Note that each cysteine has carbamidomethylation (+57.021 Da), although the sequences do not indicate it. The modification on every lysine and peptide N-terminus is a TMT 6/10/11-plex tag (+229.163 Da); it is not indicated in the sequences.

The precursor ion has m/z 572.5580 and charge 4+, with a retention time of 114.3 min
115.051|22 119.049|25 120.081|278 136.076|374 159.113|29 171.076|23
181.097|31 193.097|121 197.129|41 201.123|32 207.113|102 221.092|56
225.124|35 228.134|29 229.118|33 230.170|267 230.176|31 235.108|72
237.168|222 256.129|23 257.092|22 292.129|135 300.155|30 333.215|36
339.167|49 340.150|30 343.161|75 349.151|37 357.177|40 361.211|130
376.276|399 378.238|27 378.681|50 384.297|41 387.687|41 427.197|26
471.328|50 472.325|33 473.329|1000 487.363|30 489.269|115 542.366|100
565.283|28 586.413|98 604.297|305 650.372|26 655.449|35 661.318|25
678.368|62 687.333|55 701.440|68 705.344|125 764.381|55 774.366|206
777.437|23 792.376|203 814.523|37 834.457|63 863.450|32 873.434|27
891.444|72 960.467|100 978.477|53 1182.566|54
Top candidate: MQDTSVSFGYQLDLPK
Estimated probability: 99%
Mods: only the fixed ones; Precursor mass error: +2.5 ppm; Explained intensity: 81%; Bonds covered: 13 of 15; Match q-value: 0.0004; Protein's organism: Homo sapiens; Measured neutral mass: 2286.203 Da; Order not shown by the fragments: F8-G9, Y10-Q11
Assigned peaks: 376.276 -> y1, 473.329 -> y2, 237.168 -> y2^2, 586.413 -> y3, 701.440 -> y4, 814.523 -> y5, 361.211 -> b1, 489.269 -> b2, 604.297 -> b3, 705.344 -> b4, 792.376 -> b5, 891.444 -> b6, 978.477 -> b7, 1182.566 -> b9, 687.333 -> b4-H2O, 774.366 -> b5-H2O, 873.434 -> b6-H2O, 960.467 -> b7-H2O, 333.215 -> a1, 764.381 -> a5, 863.450 -> a6, 193.097 -> int GY-CO, 201.123 -> int LD-CO, 207.113 -> int SF-CO, 221.092 -> int GY, 229.118 -> int LD, 235.108 -> int SF, 292.129 -> int YQ, 349.151 -> int GYQ, 357.177 -> int QLD, 120.081 -> imm(F), 136.076 -> imm(Y), 230.170 -> tag ion

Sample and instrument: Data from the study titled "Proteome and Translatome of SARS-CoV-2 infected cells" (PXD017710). Organism: Homo sapiens. The sample: run type: fraction series; material: cells; fraction: 5. The proteins underwent trypsin digestion. Spectra were acquired by HCD fragmentation; the instrument was Q Exactive HF.